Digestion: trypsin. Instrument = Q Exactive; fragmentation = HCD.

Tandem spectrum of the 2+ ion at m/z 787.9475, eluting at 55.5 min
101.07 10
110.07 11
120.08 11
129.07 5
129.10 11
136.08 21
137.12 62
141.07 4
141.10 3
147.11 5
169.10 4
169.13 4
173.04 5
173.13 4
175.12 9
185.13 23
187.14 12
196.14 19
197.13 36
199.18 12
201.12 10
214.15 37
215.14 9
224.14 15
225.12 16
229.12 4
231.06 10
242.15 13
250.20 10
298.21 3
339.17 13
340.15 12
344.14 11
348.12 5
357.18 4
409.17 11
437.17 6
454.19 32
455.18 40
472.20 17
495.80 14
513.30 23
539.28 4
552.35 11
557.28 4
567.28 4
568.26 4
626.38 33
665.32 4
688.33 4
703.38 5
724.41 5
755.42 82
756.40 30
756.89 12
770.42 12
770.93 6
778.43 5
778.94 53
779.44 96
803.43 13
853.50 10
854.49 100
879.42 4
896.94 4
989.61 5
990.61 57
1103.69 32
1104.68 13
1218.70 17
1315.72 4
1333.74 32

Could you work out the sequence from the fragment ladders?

Precursor at m/z 787.9475 and 2+, hence neutral mass 1573.880 Da.

y series, C-terminal end first, starting from the mass of water plus a proton (19.018):
y1 185.13: +166.11 = R(+10.01)
y2 298.21: +113.08 = L/I
y4 513.30: +215.09 = a gap, perhaps N + T, or Q + S
y5 626.38: +113.08 = L/I
y6 755.42: +129.04 = E
y7 854.49: +99.07 = V
y8 990.61: +136.12 = K(+8.01)
y9 1103.69: +113.08 = L/I
y10 1218.70: +115.01 = D
y11 1333.74: +115.04 = D
From the final y ion to the full peptide (MH+): 241.15 = a gap, perhaps L/I + Q

b ions, from the N-terminus, starting at a proton (1.007):
b2 242.15: +241.14 = a gap, perhaps L/I + Q
b3 357.18: +115.03 = D
b4 472.20: +115.02 = D

Partial sequence: <gap 241.14>DDLK(+8)VEL<gap 215.09>LR(+10). Any L could be I.

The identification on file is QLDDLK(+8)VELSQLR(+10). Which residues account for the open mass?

QL accounts for the 241.14 gap (calc. 241.143).
SQ accounts for the 215.09 gap (calc. 215.091).
Peptide mass: 1573.879 Da (calculated).

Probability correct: 99%
Matched peaks: 854.49 (y7) | 779.44 (precursor-NH3^2+) | 755.42 (y6) | 990.61 (y8) | 778.94 (precursor-H2O^2+) | 455.18 (b4-NH3) | 214.15 (a2) | 626.38 (y5) | 454.19 (b4-H2O) | 1103.69 (y9) | 1333.74 (y11) | 513.30 (y4) | 185.13 (y1) | 472.20 (b4) | 1218.70 (y10) | 225.12 (b2-NH3) | 224.14 (b2-H2O) | 495.80 (y8^2+) | 242.15 (b2) | 803.43 (b7-NH3) | 339.17 (b3-H2O) | 340.15 (b3-NH3) | 552.35 (y9^2+) | 344.14 (LDD internal) | 250.20 (LK(+8) internal) | 201.12 (LS internal) | 231.06 (DD internal) | 101.07 (a1) | 703.38 (b6-H2O) | 357.18 (b3) | 229.12 (LD internal) | 1315.72 (y11-H2O) | 568.26 (b5-NH3) | 567.28 (b5-H2O) | 173.13 (LS-CO internal) | 298.21 (y2)